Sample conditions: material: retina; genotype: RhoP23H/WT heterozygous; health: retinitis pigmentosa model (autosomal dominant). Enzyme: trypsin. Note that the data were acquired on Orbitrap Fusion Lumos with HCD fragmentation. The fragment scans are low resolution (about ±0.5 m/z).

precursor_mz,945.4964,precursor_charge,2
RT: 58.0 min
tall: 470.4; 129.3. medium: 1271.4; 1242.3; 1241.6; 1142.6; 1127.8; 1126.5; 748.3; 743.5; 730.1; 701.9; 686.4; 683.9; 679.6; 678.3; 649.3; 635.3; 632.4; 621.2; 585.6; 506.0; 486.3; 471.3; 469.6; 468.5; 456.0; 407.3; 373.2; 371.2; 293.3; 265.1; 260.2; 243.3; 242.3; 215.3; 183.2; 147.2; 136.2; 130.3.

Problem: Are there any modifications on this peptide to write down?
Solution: Nope.

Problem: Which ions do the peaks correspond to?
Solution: y(4) 470.4; y(1)-H2O 129.3; b(4) 486.3; y(7) 743.5; y(2) 260.2; b(6) 748.3; y(11) 1142.6; imm Y 136.2; b(5) 649.3; y(4) isotope 471.3; y(5) 585.6; b(3) 371.2; y(12) 1241.6; b(5)-NH3 632.4; y(1) 147.2; y(2)-H2O 242.3; y(3) 373.2; y(6) 686.4

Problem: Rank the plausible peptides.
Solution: EIKDYVEAQAGTDPLLK - high, 99%

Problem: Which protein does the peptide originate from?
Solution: Guanine nucleotide-binding protein G(I)/G(S)/G(O) subunit gamma-T2 (Gngt2, Q61017), residues 35 to 51.

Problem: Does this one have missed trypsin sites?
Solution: 1 altogether: after K3.

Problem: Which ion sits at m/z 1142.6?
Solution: m/z 1142.6 is due to y(11), that is, the last 11 residues (EAQAGTDPLLK), charge 1+.

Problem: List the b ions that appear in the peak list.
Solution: b3, b4, b5 and b6.